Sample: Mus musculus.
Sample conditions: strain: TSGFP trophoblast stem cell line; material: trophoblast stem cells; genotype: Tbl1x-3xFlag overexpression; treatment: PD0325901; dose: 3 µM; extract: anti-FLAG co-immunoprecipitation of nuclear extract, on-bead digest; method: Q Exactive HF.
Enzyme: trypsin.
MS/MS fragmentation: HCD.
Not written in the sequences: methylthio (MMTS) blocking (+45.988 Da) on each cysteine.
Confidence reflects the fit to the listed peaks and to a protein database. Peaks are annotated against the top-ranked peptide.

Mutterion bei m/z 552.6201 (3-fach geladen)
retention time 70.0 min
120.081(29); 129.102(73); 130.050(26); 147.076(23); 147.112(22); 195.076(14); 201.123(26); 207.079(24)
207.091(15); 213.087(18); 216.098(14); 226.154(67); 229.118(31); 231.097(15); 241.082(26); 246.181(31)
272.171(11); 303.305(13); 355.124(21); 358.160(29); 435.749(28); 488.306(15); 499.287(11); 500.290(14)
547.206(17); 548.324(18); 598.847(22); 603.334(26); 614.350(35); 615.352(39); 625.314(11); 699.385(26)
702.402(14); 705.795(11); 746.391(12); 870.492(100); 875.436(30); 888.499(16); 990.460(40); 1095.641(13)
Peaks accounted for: [(147.112, "y1+"), (246.181, "y2+"), (488.306, "y4+"), (603.334, "y5+"), (702.402, "y6+"), (870.492, "y8+"), (435.749, "y8++"), (1095.641, "y10+"), (548.324, "y10++"), (598.847, "y11++"), (699.385, "y13++"), (129.102, "y1-H2O+"), (241.082, "b2-H2O+"), (355.124, "b3-H2O+"), (231.097, "a2+"), (358.160, "internal DLE"), (625.314, "internal PAVDLE")]
Assignment: EENSTPKPAVDLEVK, 0.99
Modifications: none | Formula: C71H118N18O27 | Precursor error: -1.8 ppm | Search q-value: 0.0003 | Protein: MORC family CW-type zinc finger protein 3 (Morc3, F7BJB9) | Neutral mass: 1654.838 Da | Stretches of unproven order: N3-S4, P6-K7, P8-A9, L12-E13